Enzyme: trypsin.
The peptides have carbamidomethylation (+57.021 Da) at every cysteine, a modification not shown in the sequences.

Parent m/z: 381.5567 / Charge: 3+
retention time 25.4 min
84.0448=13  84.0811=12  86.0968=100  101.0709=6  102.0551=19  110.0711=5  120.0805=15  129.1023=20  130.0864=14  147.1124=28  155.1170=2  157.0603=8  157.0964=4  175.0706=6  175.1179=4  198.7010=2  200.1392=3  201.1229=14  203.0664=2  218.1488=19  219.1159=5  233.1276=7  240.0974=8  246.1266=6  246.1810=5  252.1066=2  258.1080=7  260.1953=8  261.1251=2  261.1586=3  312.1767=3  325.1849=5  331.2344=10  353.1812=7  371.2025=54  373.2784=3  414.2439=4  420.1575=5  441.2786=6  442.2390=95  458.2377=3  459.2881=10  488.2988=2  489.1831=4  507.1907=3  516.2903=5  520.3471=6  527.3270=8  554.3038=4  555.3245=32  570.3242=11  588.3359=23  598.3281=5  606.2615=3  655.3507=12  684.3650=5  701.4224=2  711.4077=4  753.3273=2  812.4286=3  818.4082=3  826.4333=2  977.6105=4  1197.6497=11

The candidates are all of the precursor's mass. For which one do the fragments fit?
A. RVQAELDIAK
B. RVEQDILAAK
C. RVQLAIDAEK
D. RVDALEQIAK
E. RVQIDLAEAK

D
Number of matched b and y ions: 4 for A, 3 for B, 1 for C, 11 for D and 2 for E.

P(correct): 0.99
Peak labels: immonium E-H2O at 84.04, immonium K-NH3 at 84.08, immonium L/I at 86.10, immonium Q at 101.07, immonium E at 102.06, b2-NH3++ at 120.08, y1-H2O at 129.10, y1-NH3 at 130.09, y1 at 147.11, y2-H2O at 200.14, y2-NH3 at 201.12, y2 at 218.15, int(EQ-H2O) at 240.10, int(EQ) at 258.11, y3 at 331.23, b3 at 371.20, a4 at 414.24, y4-H2O at 441.28, b4 at 442.24, y4 at 459.29, a5 at 527.33, b5 at 555.32, y5-H2O at 570.32, y5 at 588.34, b6 at 684.37, y6 at 701.42, b7 at 812.43